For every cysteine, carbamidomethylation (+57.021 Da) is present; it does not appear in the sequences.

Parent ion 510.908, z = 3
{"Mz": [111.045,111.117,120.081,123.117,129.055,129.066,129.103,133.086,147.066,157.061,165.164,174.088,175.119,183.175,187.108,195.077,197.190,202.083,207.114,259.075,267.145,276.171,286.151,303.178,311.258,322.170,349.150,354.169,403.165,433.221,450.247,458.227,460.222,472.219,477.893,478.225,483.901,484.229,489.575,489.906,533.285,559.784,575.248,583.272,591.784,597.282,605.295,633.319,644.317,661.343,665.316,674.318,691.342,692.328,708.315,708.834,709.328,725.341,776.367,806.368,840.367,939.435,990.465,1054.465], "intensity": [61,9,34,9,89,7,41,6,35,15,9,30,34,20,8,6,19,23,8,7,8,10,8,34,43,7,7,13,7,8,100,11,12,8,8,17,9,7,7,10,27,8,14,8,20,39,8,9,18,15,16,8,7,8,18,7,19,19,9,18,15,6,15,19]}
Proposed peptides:
  NSFKDVDQM(+15.99)FQR, secure
PTMs: oxidation on M9 | Molecular formula: C65H99N19O22S | Monoisotopic mass: 1529.6933 Da | Observed mass: 1529.702 Da
Matched peaks: 120.081 is immonium F; 174.088 is a2; 175.119 is y1; 202.083 is b2; 276.171 is int FK; 286.151 is y2-NH3; 303.178 is y2; 349.150 is b3; 433.221 is y3-NH3; 450.247 is y3; 458.227 is int KDVD; 460.222 is b4-NH3; 489.575 is parent-CH4SO^3+; 489.906 is parent-CH4SO^3+ iso1; 533.285 is y4-CH4SO; 559.784 is y9-CH4SO^2+; 575.248 is b5-NH3; 583.272 is y9-NH3^2+; 591.784 is y9^2+; 597.282 is y4; 633.319 is y10-CH4SO^2+; 661.343 is y5-CH4SO; 665.316 is y10^2+; 674.318 is b6-NH3; 691.342 is b6; 708.315 is y5-NH3; 708.834 is y11^2+; 725.341 is y5; 776.367 is y6-CH4SO; 806.368 is b7; 840.367 is y6; 939.435 is y7; 990.465 is y8-CH4SO; 1054.465 is y8

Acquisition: The biological material was derived from Homo sapiens. Digestion of the proteins employed trypsin. Ion dissociation was performed by HCD.